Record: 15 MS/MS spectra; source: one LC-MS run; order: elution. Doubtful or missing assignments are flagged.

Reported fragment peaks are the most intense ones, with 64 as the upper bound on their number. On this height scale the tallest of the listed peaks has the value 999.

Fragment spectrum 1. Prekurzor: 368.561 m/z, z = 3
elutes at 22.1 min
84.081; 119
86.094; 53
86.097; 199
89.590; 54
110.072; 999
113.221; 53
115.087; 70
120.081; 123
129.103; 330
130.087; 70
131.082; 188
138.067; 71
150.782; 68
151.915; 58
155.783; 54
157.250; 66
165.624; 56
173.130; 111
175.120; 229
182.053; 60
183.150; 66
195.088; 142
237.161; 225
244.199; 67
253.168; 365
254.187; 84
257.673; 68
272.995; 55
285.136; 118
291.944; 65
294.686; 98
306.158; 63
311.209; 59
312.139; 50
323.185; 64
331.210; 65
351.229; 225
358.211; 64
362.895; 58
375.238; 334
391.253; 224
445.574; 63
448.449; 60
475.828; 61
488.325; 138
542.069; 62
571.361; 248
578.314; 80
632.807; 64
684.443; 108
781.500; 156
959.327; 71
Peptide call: HGKPLT[-18.0106]LTVR - 0.70; else HGKPIT[-18.0106]LTVR - 0.20
The I/L forms fit the peaks equally well.
Measured neutral mass: 1102.661 Da
Assignments, taking the likeliest candidate: 175.120 (y1), 375.238 (y3), 488.325 (y4), 571.361 (y5), 684.443 (y6), 781.500 (y7), 391.253 (y7++), 195.088 (b2), 323.185 (b3), 358.211 (y3-NH3), 306.158 (b3-NH3), 84.081 (immonium K-NH3), 86.097 (immonium L/I), 110.072 (immonium H)

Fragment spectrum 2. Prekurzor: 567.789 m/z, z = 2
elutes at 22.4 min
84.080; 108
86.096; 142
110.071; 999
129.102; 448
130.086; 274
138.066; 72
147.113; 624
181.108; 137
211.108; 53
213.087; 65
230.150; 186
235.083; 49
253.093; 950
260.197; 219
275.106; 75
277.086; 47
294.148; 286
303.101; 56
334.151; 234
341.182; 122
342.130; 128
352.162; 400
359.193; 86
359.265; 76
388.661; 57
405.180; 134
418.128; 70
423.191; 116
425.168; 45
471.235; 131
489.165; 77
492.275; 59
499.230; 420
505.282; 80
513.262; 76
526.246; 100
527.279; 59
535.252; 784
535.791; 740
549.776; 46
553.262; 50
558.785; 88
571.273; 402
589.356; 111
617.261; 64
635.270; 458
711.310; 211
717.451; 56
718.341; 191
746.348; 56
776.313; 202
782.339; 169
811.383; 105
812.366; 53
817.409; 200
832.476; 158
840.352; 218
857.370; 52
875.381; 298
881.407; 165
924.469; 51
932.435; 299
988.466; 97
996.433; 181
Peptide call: [+26.0157]-M[+15.9949]EDKTEVIK - 0.75
Measured neutral mass: 1133.563 Da
Assignments: 147.113 (y1), 260.197 (y2), 359.265 (y3), 589.356 (y5), 717.451 (y6), 832.476 (y7), 303.101 (b2), 418.128 (b3), 776.313 (b6), 388.661 (b6++), 875.381 (b7), 988.466 (b8), 129.102 (y1-H2O), 130.086 (y1-NH3), 811.383 (b7-CH4SO), 857.370 (b7-H2O), 924.469 (b8-CH4SO), 275.106 (a2), 535.791 (parent-CH4SO++), 558.785 (parent-H2O++), 341.182 (int KTE-H2O), 359.193 (int KTE), 84.080 (immonium K-NH3), 86.096 (immonium L/I)

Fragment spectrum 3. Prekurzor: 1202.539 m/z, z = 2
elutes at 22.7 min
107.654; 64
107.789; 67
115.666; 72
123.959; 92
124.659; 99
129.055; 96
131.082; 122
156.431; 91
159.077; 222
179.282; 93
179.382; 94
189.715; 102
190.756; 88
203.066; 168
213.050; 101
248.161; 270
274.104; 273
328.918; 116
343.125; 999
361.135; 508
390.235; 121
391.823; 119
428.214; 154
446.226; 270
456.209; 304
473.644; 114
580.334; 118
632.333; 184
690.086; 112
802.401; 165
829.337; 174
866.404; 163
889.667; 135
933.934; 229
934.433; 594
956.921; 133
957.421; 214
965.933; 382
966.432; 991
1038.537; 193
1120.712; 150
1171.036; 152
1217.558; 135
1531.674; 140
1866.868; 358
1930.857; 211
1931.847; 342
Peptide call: SADSIPSSQGQEDHVSM[+15.9949]GANAATK - 0.90
Monoisotopic mass: 2403.0608 Da | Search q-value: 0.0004 | Measured neutral mass: 2403.063 Da
Assignments: 248.161 (y2), 390.235 (y4), 632.333 (y7), 866.404 (y9), 1217.558 (y12), 1531.674 (y15), 1930.857 (y19), 965.933 (y19++), 159.077 (b2), 274.104 (b3), 361.135 (b4), 802.401 (y9-CH4SO), 1038.537 (y11-CH4SO), 1866.868 (y19-CH4SO), 933.934 (y19-CH4SO++), 956.921 (y19-H2O++), 957.421 (y19-NH3++), 343.125 (b4-H2O), 456.209 (b5-H2O), 131.082 (a2), 203.066 (int DS), 1931.847 (y19 iso1)

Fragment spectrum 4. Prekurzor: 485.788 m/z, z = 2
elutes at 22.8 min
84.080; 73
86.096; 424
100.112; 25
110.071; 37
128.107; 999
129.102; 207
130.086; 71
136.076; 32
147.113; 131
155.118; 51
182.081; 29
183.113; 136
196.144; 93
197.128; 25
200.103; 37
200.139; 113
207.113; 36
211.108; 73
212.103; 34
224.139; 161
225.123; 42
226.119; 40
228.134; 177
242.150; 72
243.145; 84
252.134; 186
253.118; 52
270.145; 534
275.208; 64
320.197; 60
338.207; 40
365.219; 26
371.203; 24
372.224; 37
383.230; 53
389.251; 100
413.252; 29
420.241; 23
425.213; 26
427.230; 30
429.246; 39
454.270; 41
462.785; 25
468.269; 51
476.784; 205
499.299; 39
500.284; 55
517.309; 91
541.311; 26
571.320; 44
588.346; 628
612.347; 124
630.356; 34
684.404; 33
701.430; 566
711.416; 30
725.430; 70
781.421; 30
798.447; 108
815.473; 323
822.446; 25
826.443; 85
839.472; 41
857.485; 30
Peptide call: [+42.0106]-INIAQNKK - 0.70
Measured neutral mass: 969.561 Da
Assignments: 147.113 (y1), 275.208 (y2), 389.251 (y3), 517.309 (y4), 588.346 (y5), 701.430 (y6), 815.473 (y7), 270.145 (b2), 383.230 (b3), 454.270 (b4), 129.102 (y1-H2O), 130.086 (y1-NH3), 372.224 (y3-NH3), 499.299 (y4-H2O), 500.284 (y4-NH3), 571.320 (y5-NH3), 684.404 (y6-NH3), 798.447 (y7-NH3), 252.134 (b2-H2O), 253.118 (b2-NH3), 365.219 (b3-H2O), 128.107 (a1), 242.150 (a2), 476.784 (parent-H2O++), 200.103 (int AQ), 200.139 (int NI-CO), 228.134 (int NI), 243.145 (int NK), 371.203 (int QNK), 427.230 (int NIAQ), 84.080 (immonium K-NH3), 86.096 (immonium L/I)

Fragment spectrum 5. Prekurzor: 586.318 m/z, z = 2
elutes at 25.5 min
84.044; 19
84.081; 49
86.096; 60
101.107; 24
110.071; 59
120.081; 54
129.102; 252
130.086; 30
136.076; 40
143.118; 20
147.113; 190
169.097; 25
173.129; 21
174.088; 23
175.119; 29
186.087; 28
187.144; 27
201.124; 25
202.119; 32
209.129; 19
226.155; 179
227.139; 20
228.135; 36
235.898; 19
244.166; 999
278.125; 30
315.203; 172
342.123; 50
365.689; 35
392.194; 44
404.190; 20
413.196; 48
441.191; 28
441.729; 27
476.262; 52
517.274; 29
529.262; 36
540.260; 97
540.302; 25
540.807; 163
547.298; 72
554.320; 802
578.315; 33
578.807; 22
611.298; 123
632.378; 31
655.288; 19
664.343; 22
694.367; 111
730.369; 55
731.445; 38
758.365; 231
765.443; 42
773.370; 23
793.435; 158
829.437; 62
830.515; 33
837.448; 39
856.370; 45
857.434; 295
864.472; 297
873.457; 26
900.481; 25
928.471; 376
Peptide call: M[+15.9949]H[+57.0215]VVAFVAPK - 0.60; else [+57.0215]-M[+15.9949]HVVAFVAPK - 0.15
These differ only in where the modification sits.
Measured neutral mass: 1170.621 Da
Assignments, taking the likeliest candidate: 147.113 (y1), 244.166 (y2), 315.203 (y3), 632.378 (y6), 731.445 (y7), 830.515 (y8), 342.123 (b2), 441.191 (b3), 540.260 (b4), 611.298 (b5), 758.365 (b6), 857.434 (b7), 928.471 (b8), 129.102 (y1-H2O), 130.086 (y1-NH3), 226.155 (y2-H2O), 227.139 (y2-NH3), 278.125 (b2-CH4SO), 476.262 (b4-CH4SO), 547.298 (b5-CH4SO), 694.367 (b6-CH4SO), 793.435 (b7-CH4SO), 864.472 (b8-CH4SO), 413.196 (a3), 730.369 (a6), 829.437 (a7), 900.481 (a8), 554.320 (parent-CH4SO++), 169.097 (int AP), 84.081 (immonium K-NH3), 101.107 (immonium K), 110.071 (immonium H), 120.081 (immonium F)

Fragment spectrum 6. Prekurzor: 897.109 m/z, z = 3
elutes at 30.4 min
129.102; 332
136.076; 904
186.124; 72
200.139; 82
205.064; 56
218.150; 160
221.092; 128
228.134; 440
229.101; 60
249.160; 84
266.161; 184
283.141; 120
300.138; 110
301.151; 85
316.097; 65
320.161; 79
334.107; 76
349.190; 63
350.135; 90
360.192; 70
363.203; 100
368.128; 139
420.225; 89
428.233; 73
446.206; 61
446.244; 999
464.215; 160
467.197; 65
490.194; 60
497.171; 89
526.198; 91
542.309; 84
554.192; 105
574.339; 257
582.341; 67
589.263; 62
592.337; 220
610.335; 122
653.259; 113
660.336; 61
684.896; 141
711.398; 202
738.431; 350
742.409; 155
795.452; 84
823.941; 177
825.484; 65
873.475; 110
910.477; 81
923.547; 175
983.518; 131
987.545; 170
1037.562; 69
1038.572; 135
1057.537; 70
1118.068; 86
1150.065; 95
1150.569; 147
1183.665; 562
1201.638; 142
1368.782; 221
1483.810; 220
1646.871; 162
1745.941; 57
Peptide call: GGIYGEM[+15.9949]GYVYN[+0.9840]GKPVYLHKPMAK - 0.50; else GGLYGEM[+15.9949]GYVYN[+0.9840]GKPVYLHKPMAK - 0.50
The I/L forms fit the peaks equally well.
Measured neutral mass: 2688.305 Da
Assignments, taking the likeliest candidate: 218.150 (y2), 349.190 (y3), 446.244 (y4), 574.339 (y5), 711.398 (y6), 987.545 (y8), 1183.665 (y10), 592.337 (y10++), 1368.782 (y12), 684.896 (y12++), 1483.810 (y13), 742.409 (y13++), 1646.871 (y14), 823.941 (y14++), 1745.941 (y15), 873.475 (y15++), 983.518 (y17++), 1150.065 (y20++), 228.134 (b3), 129.102 (y1-H2O), 428.233 (y4-H2O), 1118.068 (y20-CH4SO++), 200.139 (a3), 186.124 (int GK), 205.064 (int M[+15.9949]G), 221.092 (int YG), 229.101 (int PM), 266.161 (int HK), 300.138 (int PMA), 301.151 (int N[+0.9840]GK), 316.097 (int GEM[+15.9949]-H2O), 320.161 (int GYV), 334.107 (int GEM[+15.9949]), 350.135 (int YGE), 360.192 (int PVY), 368.128 (int M[+15.9949]GY), 464.215 (int YN[+0.9840]GK), 467.197 (int M[+15.9949]GYV), 497.171 (int YGEM[+15.9949]), 542.309 (int YLHK), 610.335 (int PVYLH), 738.431 (int PVYLHK), 136.076 (immonium Y), 1150.569 (y20++ iso1)

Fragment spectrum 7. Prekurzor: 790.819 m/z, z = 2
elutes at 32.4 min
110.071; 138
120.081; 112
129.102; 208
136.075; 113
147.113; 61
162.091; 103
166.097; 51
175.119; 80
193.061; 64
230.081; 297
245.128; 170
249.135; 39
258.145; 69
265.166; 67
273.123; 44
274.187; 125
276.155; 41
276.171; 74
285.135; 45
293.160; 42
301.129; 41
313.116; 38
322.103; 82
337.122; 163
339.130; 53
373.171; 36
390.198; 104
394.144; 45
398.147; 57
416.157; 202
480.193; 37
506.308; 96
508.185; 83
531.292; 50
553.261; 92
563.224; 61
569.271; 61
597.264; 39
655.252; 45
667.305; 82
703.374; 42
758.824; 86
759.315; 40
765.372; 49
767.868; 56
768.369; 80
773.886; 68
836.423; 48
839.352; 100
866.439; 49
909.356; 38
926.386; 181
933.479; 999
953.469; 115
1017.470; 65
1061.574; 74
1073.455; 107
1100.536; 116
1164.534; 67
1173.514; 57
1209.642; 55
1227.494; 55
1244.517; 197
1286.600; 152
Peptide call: [+42.0106]-YMGNFSGDNYNEK - 0.85
Monoisotopic mass: 1579.6249 Da | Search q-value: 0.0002 | Measured neutral mass: 1579.623 Da
Assignments: 147.113 (y1), 276.155 (y2), 390.198 (y3), 553.261 (y4), 667.305 (y5), 839.352 (y7), 926.386 (y8), 1073.455 (y9), 1244.517 (y11), 337.122 (b2), 394.144 (b3), 508.185 (b4), 655.252 (b5), 129.102 (y1-H2O), 258.145 (y2-H2O), 373.171 (y3-NH3), 909.356 (y8-NH3), 1227.494 (y11-NH3), 480.193 (a4), 120.081 (immonium F), 136.075 (immonium Y)

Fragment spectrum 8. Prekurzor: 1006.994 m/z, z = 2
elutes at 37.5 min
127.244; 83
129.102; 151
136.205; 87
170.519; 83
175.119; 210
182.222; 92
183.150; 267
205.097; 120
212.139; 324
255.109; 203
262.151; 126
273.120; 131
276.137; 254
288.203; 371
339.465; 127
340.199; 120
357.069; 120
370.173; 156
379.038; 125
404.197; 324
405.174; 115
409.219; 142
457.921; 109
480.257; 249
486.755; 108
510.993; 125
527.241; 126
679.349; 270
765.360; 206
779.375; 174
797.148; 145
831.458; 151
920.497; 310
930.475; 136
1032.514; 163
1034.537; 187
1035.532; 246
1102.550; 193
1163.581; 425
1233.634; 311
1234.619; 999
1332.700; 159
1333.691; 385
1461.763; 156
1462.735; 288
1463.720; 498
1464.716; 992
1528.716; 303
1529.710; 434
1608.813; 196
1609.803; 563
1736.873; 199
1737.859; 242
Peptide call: M[+15.9949]KQFEVAQN[+0.9840]QLAQAFSR - 0.70; else M[+15.9949]KQFEVAQ[+0.9840]NQLAQAFSR - 0.30
These differ only in where the modification sits.
Measured neutral mass: 2011.973 Da
Assignments, taking the likeliest candidate: 175.119 (y1), 262.151 (y2), 409.219 (y3), 480.257 (y4), 679.349 (y6), 920.497 (y8), 1035.532 (y9), 1163.581 (y10), 1234.619 (y11), 1333.691 (y12), 1462.735 (y13), 1609.803 (y14), 1737.859 (y15), 276.137 (b2), 404.197 (b3), 779.375 (b6), 212.139 (b2-CH4SO), 340.199 (b3-CH4SO)

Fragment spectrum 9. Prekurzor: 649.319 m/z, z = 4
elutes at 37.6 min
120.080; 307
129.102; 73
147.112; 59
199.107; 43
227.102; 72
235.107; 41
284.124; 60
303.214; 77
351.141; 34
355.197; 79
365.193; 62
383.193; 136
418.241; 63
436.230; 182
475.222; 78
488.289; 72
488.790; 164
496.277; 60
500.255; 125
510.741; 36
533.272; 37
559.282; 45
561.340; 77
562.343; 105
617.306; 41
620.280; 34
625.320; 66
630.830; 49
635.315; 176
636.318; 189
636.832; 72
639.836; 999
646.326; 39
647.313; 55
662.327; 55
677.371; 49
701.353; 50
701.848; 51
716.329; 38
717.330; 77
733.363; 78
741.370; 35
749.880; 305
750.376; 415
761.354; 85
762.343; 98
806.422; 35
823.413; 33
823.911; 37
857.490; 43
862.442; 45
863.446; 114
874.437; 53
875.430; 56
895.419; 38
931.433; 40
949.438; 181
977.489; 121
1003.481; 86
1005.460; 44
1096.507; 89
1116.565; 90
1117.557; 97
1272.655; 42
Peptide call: LNHAPEATDFPEGVIELNNN[+0.9840]DRK - 0.90
Monoisotopic mass: 2593.2409 Da | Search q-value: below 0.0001 | Measured neutral mass: 2593.247 Da
Assignments: 147.112 (y1), 303.214 (y2), 418.241 (y3), 533.272 (y4), 647.313 (y5), 761.354 (y6), 874.437 (y7), 1003.481 (y8), 1116.565 (y9), 1272.655 (y11), 636.832 (y11++), 701.353 (y12++), 749.880 (y13++), 500.255 (y13+++), 823.413 (y14++), 365.193 (b3), 436.230 (b4), 662.327 (b6), 733.363 (b7), 949.438 (b9), 475.222 (b9++), 1096.507 (b10), 129.102 (y1-H2O), 741.370 (y13-NH3++), 284.124 (int PEG), 383.193 (int PEGV), 496.277 (int PEGVI), 625.320 (int PEGVIE), 120.080 (immonium F), 750.376 (y13++ iso1), 823.911 (y14++ iso1)

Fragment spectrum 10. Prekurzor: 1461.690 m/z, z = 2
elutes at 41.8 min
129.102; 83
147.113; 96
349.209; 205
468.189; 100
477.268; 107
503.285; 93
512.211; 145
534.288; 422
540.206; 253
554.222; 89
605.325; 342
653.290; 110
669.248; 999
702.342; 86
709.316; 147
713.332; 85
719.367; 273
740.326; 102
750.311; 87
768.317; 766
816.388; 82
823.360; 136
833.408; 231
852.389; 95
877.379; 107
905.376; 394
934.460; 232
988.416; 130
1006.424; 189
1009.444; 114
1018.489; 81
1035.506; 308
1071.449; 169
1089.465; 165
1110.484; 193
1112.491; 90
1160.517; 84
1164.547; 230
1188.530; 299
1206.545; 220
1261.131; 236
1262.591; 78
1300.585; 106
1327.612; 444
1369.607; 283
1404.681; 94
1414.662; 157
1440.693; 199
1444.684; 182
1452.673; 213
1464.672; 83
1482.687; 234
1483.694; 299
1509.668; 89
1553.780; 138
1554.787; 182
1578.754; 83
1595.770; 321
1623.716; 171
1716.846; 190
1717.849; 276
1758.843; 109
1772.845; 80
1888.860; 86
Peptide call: N[+0.9840]TADHEVHTTVYLIYETTNNAGQTTK - 0.98
Monoisotopic mass: 2921.3679 Da | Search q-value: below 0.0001 | Measured neutral mass: 2921.365 Da
Assignments: 147.113 (y1), 349.209 (y3), 477.268 (y4), 534.288 (y5), 605.325 (y6), 719.367 (y7), 833.408 (y8), 934.460 (y9), 1035.506 (y10), 1164.547 (y11), 1327.612 (y12), 1440.693 (y13), 1553.780 (y14), 1716.846 (y15), 540.206 (b5), 669.248 (b6), 768.317 (b7), 905.376 (b8), 1006.424 (b9), 1206.545 (b11), 1369.607 (b12), 1482.687 (b13), 1595.770 (b14), 1758.843 (b15), 129.102 (y1-H2O), 702.342 (y7-NH3), 816.388 (y8-NH3), 1018.489 (y10-NH3), 750.311 (b7-H2O), 988.416 (b9-H2O), 1089.465 (b10-H2O), 1188.530 (b11-H2O), 1464.672 (b13-H2O), 1578.754 (b14-NH3), 512.211 (a5), 740.326 (a7), 877.379 (a8), 1483.694 (b13 iso1), 1554.787 (y14 iso1), 1717.849 (y15 iso1)

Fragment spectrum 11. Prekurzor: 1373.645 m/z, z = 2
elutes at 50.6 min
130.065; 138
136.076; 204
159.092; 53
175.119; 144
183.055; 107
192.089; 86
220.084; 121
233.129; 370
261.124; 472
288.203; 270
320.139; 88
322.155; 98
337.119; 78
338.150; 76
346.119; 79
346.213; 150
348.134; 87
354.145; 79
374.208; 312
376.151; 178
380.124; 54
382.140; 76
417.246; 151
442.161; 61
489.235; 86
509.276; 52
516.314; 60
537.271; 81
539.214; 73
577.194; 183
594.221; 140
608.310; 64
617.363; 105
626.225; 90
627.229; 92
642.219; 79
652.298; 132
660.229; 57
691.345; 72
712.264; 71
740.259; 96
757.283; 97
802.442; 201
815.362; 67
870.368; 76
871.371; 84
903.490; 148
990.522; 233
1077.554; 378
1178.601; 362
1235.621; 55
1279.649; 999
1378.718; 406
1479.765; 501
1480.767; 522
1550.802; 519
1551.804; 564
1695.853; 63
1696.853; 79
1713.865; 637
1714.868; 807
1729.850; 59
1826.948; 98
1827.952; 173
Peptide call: W[+31.9898]YYDPYIYATVTTSSTGQTVELR - 0.85
Monoisotopic mass: 2745.2810 Da | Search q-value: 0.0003 | Measured neutral mass: 2745.275 Da
Assignments: 175.119 (y1), 288.203 (y2), 417.246 (y3), 516.314 (y4), 617.363 (y5), 802.442 (y7), 903.490 (y8), 990.522 (y9), 1077.554 (y10), 1178.601 (y11), 1279.649 (y12), 1378.718 (y13), 1479.765 (y14), 1550.802 (y15), 1713.865 (y16), 1826.948 (y17), 382.140 (b2), 660.229 (b4), 757.283 (b5), 1695.853 (y16-H2O), 1696.853 (y16-NH3), 642.219 (b4-H2O), 354.145 (a2), 233.129 (int PY-CO), 261.124 (int PY), 374.208 (int PYI), 376.151 (int YDP), 442.161 (int YYD), 489.235 (int DPYI), 537.271 (int PYIY), 539.214 (int YYDP), 608.310 (int PYIYA), 136.076 (immonium Y), 159.092 (immonium W), 1480.767 (y14 iso1), 1551.804 (y15 iso1), 1714.868 (y16 iso1), 1827.952 (y17 iso1)

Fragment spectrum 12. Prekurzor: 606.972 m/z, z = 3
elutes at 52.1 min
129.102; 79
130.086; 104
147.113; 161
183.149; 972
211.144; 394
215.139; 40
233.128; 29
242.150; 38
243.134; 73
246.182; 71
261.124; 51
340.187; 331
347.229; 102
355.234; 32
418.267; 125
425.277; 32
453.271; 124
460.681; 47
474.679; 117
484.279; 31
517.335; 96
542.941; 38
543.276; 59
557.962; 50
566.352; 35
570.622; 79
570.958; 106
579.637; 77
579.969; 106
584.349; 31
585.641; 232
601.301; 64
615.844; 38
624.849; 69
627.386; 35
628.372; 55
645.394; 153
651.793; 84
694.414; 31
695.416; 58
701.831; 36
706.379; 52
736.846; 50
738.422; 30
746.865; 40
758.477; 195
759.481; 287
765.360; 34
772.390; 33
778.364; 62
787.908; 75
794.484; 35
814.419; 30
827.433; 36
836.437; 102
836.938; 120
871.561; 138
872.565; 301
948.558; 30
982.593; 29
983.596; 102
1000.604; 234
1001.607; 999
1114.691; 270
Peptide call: M[+15.9949]PYYPIELLQVATVK with a calcium ion in place of two protons (+37.947 Da) (unlocalised) - 0.45; else M[+15.9949]PYYPLELLQVATVK, carrying a calcium ion in place of two protons (+37.947 Da) at an undetermined site - 0.45
The I/L forms fit the peaks equally well.
Measured neutral mass: 1817.894 Da
Assignments, taking the likeliest candidate: 147.113 (y1), 246.182 (y2), 347.229 (y3), 418.267 (y4), 517.335 (y5), 645.394 (y6), 758.477 (y7), 871.561 (y8), 624.849 (y11++), 706.379 (y12++), 787.908 (y13++), 836.437 (y14++), 557.962 (y14+++), 129.102 (y1-H2O), 130.086 (y1-NH3), 627.386 (y6-H2O), 628.372 (y6-NH3), 615.844 (y11-H2O++), 827.433 (y14-H2O++), 585.641 (parent-CH4SO+++), 601.301 (parent-NH3+++), 355.234 (int LLQ), 836.938 (y14++ iso1)

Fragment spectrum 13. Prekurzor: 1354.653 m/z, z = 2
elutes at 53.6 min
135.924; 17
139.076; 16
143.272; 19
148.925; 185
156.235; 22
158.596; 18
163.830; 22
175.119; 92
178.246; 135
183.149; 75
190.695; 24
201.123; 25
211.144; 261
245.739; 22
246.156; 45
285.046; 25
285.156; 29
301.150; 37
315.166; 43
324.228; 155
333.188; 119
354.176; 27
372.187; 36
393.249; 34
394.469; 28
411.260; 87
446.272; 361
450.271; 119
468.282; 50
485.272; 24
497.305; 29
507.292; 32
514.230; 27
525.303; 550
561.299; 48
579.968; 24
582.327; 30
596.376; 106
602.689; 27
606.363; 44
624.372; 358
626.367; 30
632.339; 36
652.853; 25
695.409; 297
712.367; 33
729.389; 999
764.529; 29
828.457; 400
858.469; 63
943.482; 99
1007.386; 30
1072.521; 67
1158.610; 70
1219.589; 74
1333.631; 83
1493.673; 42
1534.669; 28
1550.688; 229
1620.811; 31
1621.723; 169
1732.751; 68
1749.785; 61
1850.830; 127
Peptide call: [+26.0157]-LALSGGVAYTQAGC[+57.0215]NFEDVPADLSAR - 0.90
Monoisotopic mass: 2707.2912 Da | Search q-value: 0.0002 | Measured neutral mass: 2707.291 Da
Assignments: 175.119 (y1), 246.156 (y2), 333.188 (y3), 446.272 (y4), 561.299 (y5), 632.339 (y6), 729.389 (y7), 828.457 (y8), 943.482 (y9), 1072.521 (y10), 1219.589 (y11), 1333.631 (y12), 1493.673 (y13), 1550.688 (y14), 1621.723 (y15), 1749.785 (y16), 1850.830 (y17), 211.144 (b2), 324.228 (b3), 411.260 (b4), 468.282 (b5), 525.303 (b6), 624.372 (b7), 695.409 (b8), 858.469 (b9), 1158.610 (b12), 712.367 (y7-NH3), 1732.751 (y16-NH3), 393.249 (b4-H2O), 450.271 (b5-H2O), 507.292 (b6-H2O), 606.363 (b7-H2O), 183.149 (a2), 497.305 (a6), 596.376 (a7), 201.123 (int LS), 285.156 (int GGVA), 301.150 (int TQA), 315.166 (int LSGG)

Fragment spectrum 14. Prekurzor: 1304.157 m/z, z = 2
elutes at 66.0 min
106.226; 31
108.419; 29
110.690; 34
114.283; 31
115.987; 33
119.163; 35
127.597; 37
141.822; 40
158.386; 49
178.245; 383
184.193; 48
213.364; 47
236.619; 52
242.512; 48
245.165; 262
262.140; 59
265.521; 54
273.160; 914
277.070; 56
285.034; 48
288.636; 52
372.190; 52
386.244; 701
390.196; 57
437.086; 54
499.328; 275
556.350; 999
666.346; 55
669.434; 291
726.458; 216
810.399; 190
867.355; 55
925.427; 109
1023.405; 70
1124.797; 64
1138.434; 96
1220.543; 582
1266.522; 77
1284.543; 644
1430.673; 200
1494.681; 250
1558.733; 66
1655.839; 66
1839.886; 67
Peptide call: [+26.0157]-VFILGIGSTAGAPIPM[+15.9949]DDGSYLQDK - 0.85
Monoisotopic mass: 2606.2938 Da | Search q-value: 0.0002 | Measured neutral mass: 2606.299 Da
Assignments: 262.140 (y2), 390.196 (y3), 666.346 (y5), 810.399 (y7), 925.427 (y8), 1284.543 (y11), 1494.681 (y13), 273.160 (b2), 386.244 (b3), 499.328 (b4), 556.350 (b5), 669.434 (b6), 726.458 (b7), 372.190 (y3-H2O), 1220.543 (y11-CH4SO), 1266.522 (y11-H2O), 1430.673 (y13-CH4SO), 1558.733 (y15-CH4SO), 245.165 (a2)

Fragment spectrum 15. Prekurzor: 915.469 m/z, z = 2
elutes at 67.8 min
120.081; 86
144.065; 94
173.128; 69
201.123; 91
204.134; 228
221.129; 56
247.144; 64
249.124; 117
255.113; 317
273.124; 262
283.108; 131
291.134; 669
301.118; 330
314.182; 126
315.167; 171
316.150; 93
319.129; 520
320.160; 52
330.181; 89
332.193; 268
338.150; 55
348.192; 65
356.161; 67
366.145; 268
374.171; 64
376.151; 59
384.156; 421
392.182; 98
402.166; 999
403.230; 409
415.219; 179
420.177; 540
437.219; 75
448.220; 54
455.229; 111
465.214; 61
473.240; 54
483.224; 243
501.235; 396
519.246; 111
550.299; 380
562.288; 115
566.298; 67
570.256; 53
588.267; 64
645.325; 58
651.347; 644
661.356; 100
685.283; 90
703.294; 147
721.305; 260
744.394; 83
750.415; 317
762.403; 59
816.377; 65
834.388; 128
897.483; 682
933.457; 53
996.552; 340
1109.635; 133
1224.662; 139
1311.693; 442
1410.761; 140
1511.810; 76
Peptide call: [+42.0106]-EFTVSDLVFVTFAQGK - 0.85
Monoisotopic mass: 1828.9247 Da | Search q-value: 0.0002 | Measured neutral mass: 1828.923 Da
Assignments: 204.134 (y2), 332.193 (y3), 403.230 (y4), 550.299 (y5), 651.347 (y6), 750.415 (y7), 897.483 (y8), 996.552 (y9), 1109.635 (y10), 1224.662 (y11), 1311.693 (y12), 1410.761 (y13), 1511.810 (y14), 319.129 (b2), 420.177 (b3), 519.246 (b4), 721.305 (b6), 834.388 (b7), 933.457 (b8), 314.182 (y3-H2O), 315.167 (y3-NH3), 301.118 (b2-H2O), 402.166 (b3-H2O), 501.235 (b4-H2O), 588.267 (b5-H2O), 703.294 (b6-H2O), 816.377 (b7-H2O), 144.065 (a1), 291.134 (a2), 392.182 (a3), 173.128 (int TV-CO), 201.123 (int TV), 221.129 (int FT-CO), 247.144 (int VF), 249.124 (int FT), 316.150 (int SDL), 320.160 (int TFA), 330.181 (int FTV-H2O), 348.192 (int FTV), 415.219 (int VSDL), 448.220 (int TFAQ), 120.081 (immonium F)

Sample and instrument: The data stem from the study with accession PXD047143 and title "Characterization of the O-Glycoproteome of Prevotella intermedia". The origin of the sample is Prevotella intermedia ATCC 25611 = DSM 20706. For digestion, trypsin was used. Run on Orbitrap Fusion Lumos.